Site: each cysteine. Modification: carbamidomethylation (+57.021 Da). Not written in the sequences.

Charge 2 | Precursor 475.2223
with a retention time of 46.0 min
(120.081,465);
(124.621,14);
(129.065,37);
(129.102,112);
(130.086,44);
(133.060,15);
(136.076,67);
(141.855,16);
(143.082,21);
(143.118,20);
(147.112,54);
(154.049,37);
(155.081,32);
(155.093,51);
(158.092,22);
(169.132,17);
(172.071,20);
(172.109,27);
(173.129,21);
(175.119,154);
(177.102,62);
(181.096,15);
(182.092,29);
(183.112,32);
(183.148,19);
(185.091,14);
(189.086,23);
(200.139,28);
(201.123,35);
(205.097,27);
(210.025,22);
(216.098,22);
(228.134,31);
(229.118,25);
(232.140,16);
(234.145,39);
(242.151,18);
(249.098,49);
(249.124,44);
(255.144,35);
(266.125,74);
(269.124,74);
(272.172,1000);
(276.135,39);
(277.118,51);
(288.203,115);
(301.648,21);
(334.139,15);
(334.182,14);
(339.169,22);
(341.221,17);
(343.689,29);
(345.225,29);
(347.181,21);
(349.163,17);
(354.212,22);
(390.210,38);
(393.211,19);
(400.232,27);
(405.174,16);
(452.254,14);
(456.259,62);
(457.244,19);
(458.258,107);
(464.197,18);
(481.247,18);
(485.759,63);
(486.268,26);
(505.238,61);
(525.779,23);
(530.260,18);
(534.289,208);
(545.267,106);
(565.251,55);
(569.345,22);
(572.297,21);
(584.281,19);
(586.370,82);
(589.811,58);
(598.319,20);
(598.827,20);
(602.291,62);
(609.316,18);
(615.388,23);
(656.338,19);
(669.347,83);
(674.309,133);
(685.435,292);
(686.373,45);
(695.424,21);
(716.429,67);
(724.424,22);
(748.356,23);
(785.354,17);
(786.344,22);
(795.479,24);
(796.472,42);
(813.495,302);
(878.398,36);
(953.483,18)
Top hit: AGFEASDPR, probability 0.99
Modified residues: none; Monoisotopic mass: 948.4301 Da; Explained intensity: 35%; Backbone bonds with an ion: 6 of 8; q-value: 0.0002; Species: Homo sapiens; Precursor neutral mass: 948.430 Da; Residues whose order the peaks leave open: A5-D7
Interpreted peaks: 272.17 y2; 120.08 immonium F; 175.12 y1; 674.31 y6; 545.27 y5; 276.14 b3; 129.07 b2; 878.40 y8; 255.14 y2-NH3; 158.09 y1-NH3; 405.17 b4; 334.14 internal-GFE
Likely also present: HQVQLLGR (2+, m/z 475.78): 232.14 y2; 266.13 b2; 345.23 y3; 586.37 y5; 685.44 y6; 813.50 y7

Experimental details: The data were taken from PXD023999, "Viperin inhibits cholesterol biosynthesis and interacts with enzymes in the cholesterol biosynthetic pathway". Taxonomy: Homo sapiens. Recorded for this sample: strain: HEK293T; material: cells; genotype: 3x-FLAG empty vector; treatment: anti-FLAG pull-down; extract: anti-FLAG immunoprecipitation. The peptides result from digestion with trypsin. The fragmentation method was HCD, and the measurements were made on Orbitrap Fusion.